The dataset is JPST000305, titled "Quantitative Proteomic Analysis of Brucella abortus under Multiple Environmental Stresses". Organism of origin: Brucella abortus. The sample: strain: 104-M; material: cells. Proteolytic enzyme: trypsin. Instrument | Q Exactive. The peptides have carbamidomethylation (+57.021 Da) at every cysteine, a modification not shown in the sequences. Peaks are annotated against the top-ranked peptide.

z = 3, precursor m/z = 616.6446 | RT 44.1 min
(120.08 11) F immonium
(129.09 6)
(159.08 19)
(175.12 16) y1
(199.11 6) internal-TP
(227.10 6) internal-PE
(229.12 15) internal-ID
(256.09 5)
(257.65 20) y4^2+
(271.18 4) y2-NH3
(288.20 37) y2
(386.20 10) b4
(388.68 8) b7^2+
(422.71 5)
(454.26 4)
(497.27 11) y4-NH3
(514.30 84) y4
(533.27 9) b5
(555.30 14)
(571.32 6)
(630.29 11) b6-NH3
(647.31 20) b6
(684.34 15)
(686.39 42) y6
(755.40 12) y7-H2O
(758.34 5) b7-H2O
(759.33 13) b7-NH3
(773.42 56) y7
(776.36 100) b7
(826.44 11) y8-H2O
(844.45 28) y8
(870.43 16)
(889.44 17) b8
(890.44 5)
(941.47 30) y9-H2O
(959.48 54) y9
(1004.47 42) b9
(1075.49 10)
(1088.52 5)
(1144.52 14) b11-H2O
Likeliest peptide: KGAEFNEIDASATPELR
Probability: 99%
Molecular formula: C79H126N22O29; Precursor error: +3.2 ppm; Share of listed intensity explained: 86%; Cleavages seen: 11 of 16; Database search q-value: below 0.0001; Source protein: Glutaredoxin (grxC, Q57B16); Protein positions: 25-41; Species: Brucella abortus; Measured neutral mass: 1846.912 Da; Order taken from the database: K1-E4, A12-T13, P14-E15
Probable co-eluting peptide: MPETSSEFAWETHAAR (3+, m/z 617.28): y4 = 454.26, y5 = 555.30, y6 = 684.34, y7 = 870.43, y9 = 1088.52